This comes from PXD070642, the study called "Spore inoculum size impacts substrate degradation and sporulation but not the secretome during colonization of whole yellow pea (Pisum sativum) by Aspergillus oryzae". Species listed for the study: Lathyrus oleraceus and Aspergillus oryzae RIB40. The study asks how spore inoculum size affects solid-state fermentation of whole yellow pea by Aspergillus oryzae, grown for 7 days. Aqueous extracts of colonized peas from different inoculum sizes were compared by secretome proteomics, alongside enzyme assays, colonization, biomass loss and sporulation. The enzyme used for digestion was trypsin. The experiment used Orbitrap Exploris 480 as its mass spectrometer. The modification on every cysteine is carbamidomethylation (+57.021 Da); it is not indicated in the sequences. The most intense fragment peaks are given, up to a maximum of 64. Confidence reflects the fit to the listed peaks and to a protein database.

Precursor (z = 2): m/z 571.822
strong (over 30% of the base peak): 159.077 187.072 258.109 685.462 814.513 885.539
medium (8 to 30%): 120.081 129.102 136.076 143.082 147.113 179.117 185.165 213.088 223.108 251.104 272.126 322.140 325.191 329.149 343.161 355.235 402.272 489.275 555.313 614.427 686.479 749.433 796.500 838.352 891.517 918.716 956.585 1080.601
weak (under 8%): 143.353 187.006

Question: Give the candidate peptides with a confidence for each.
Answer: DAAAEALVAAIK
Assignment confidence: high

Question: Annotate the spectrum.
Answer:
| m/z | ion |
|---|---|
| 129.102 | y1-18 |
| 143.082 | AA internal |
| 147.113 | y1 |
| 159.077 | a2 |
| 187.072 | b2 |
| 258.109 | b3 |
| 272.126 | AAE internal |
| 329.149 | b4 |
| 343.161 | AAAE internal |
| 355.235 | ALVA internal |
| 402.272 | y4 |
| 614.427 | y6 |
| 685.462 | y7 |
| 796.500 | y8-18 |
| 814.513 | y8 |
| 885.539 | y9 |
| 956.585 | y10 |